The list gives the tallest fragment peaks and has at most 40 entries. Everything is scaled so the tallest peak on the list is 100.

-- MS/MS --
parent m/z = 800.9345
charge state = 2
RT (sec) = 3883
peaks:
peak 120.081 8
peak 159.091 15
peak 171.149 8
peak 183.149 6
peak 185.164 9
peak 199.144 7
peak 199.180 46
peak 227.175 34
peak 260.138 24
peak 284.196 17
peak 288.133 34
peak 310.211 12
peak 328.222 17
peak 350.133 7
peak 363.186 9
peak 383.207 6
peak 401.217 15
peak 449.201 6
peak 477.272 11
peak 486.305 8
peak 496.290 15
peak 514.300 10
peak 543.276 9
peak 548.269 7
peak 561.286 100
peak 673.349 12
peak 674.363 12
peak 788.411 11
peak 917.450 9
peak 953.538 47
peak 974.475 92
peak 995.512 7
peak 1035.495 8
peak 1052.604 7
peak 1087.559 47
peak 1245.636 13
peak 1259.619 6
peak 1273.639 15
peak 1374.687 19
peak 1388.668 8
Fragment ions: 363.186 [y(3)], 561.286 [y(5)], 674.363 [y(6)], 788.411 [y(7)], 917.450 [y(8)], 974.475 [y(9)], 1087.559 [y(10)], 1273.639 [y(11)], 1374.687 [y(12)], 227.175 [b(2)], 328.222 [b(3)], 514.300 [b(4)], 543.276 [y(5)-H2O], 310.211 [b(3)-H2O], 496.290 [b(4)-H2O], 199.180 [a(2)], 486.305 [a(4)], 260.138 [internal-TW-CO], 288.133 [internal-TW], 383.207 [internal-ITW-H2O], 401.217 [internal-ITW], 159.091 [imm W]
Sequences that fit:
- LITWLGENIPTSEK: secure
Chemical formula: C73H117N17O23; Precursor error: +2.3 ppm; Bonds covered: 9 of 13; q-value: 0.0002; Protein match: Acyl-CoA dehydrogenase family member 10-like (LOC116292790, A0A6P8HTJ2); Location: 436-449; Order taken from the database: P10-T11, S12-K14

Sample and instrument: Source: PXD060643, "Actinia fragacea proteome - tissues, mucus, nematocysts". Sample organism: Actinia fragacea. Recorded for this sample: material: nematocysts; extract: SDT buffer protein extract, trypsin digest. Cleaved with trypsin. MS used: Q Exactive HF.